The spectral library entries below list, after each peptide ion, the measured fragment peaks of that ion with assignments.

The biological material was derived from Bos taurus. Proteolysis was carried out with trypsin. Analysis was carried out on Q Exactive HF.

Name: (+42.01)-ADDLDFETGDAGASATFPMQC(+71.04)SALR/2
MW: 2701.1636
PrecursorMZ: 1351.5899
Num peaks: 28
289.885 6
295.591 7
303.552 10
310.464 6
312.279 6
344.109 18 b3
378.164 8 int. FET
379.288 7
429.195 8 a4
457.192 27 b4
459.174 11 int. DDLD
532.202 7
572.219 34 b5
610.590 6
620.318 11 y5
719.285 17 b6
848.339 11 b7
949.381 8 b8
976.469 100 y8
977.493 36
978.466 12
1123.535 28 y9
1224.574 14 y10
1225.597 14
1295.629 14 y11
1382.638 24 y12
1510.713 24 y14
1854.871 11 y18
Reliability: firm

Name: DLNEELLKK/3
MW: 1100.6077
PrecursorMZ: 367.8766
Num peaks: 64
84.045 4 imm E-H2O
84.081 10 imm K-NH3
86.091 1
86.097 52 imm L/I
86.103 2
87.056 12 imm N
88.040 28 a1
101.108 1 imm K
102.055 10 imm E
120.081 1
129.102 21 y1-H2O
130.086 7 y1-NH3
138.091 1
141.102 6
147.113 12 y1
155.118 2
156.102 4
183.113 11
184.096 3
199.071 3
201.123 100 a2
211.108 2 b2-H2O
212.969 3
215.139 2 int. EL-CO
216.098 9 int. NE-CO
226.081 4 int. NE-H2O
227.067 1
228.135 2 int. LN
229.118 7 b2
242.186 6 int. LK
243.134 2 int. EL
244.092 8 int. NE
251.192 3 y4++
257.197 3 y2-H2O
275.208 10 y2
306.707 4 y5-H2O++
326.858 3
327.188 2
332.862 6
340.863 2
356.111 2
356.197 5
371.229 16 y6-H2O++
373.135 5 int. NEE
376.223 2
380.232 3 y6++
385.225 3
388.292 7 y3
399.222 1
411.227 2
419.245 3
419.740 3
428.741 10 y7-NH3++
437.255 14 y7++
469.191 2
486.221 2 int. LNEE
493.793 1 y8++
501.373 7 y4
612.407 4 y5-H2O
630.418 11 y5
741.443 2 y6-H2O
759.458 5 y6
769.439 3
873.499 1 y7
Reliability: firm

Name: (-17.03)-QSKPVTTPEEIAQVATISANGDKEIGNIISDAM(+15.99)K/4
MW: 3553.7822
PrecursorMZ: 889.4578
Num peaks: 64
262.151 46 b5++
263.106 63
280.166 66
286.139 22
303.564 26
341.145 38
365.184 28 y3
421.181 27
447.191 27
523.288 25 b5
567.244 47 y5
597.306 33 b11++
616.332 23 y6-CH4SO
624.333 23 b6
632.826 46 b12++
666.352 30
668.324 32 int. PEEIAQ
680.336 73 y6
707.375 22 b7-H2O
725.379 56 b7
746.389 48 b14++
765.424 26
827.419 68
828.410 83
844.397 34
846.412 27 y16++
853.393 22
857.934 30
860.417 73
866.471 27
883.450 22 b26+++
909.466 21
933.444 22
946.474 48 y18++
946.964 21
951.491 26 b9
964.475 33 y9
996.993 41 y19++
1000.517 47 y20-CH4SO++
1022.505 34
1023.512 44 y20-H2O++
1032.516 94 y20++
1040.521 38
1062.509 42 b10-H2O
1080.517 100 b10
1082.050 25 y21++
1082.548 50 y21++ iso1
1123.554 45
1124.572 45
1125.553 24
1141.568 33
1161.570 23
1175.574 27
1182.082 20
1187.565 21
1193.606 51 b11
1210.584 20
1239.628 21 b24++
1264.645 25 b12
1275.617 26
1323.694 21
1324.673 27 b26++
1334.647 25
1392.698 50 b13
Reliability: good